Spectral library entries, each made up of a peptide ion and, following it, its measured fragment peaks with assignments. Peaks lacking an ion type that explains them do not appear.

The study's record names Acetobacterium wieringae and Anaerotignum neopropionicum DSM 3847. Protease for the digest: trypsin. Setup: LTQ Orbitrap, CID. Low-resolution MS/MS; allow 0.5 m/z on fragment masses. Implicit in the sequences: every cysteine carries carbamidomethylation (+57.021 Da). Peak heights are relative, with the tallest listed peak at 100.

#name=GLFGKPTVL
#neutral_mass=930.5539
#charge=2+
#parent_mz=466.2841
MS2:
318.08;5% <b3>
381.14;45% <y7++>
429.28;5% <y4>
438.18;15% <y8++>
457.35;22% <prec-H2O++>
557.46;6% <y5>
614.39;34% <y6>
761.46;100% <y7>
782.44;6% <b8-H2O>
800.36;57% <b8>
END
Estimated confidence: 99%

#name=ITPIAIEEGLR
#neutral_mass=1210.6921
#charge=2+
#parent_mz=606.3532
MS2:
215.19;3% <b2>
345.43;4% <y3>
474.49;4% <y4>
496.22;4% <b5>
499.26;100% <y9++>
549.86;2% <y10++>
591.46;4% <b6-H2O>
597.41;15% <prec-H2O++>
716.58;7% <y6>
787.40;12% <y7>
867.37;3% <b8>
900.58;3% <y8>
997.77;20% <y9>
1037.42;3% <b10>
END
Estimated confidence: 99%

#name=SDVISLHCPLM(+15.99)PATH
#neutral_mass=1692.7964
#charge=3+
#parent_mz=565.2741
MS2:
202.90;3% <b2>
302.15;8% <b3>
391.88;4% <y7++>
415.04;7% <b4>
425.17;12% <y4>
471.79;6% <y8++>
498.06;13% <y13+++>
502.39;4% <b5>
540.20;12% <y9++>
572.25;4% <y5>
596.90;14% <y10++>
635.33;15% <b11++>
640.38;93% <y11++>
696.87;100% <y12++>
746.37;55% <y13++>
752.39;6% <b7>
END
Estimated confidence: 99%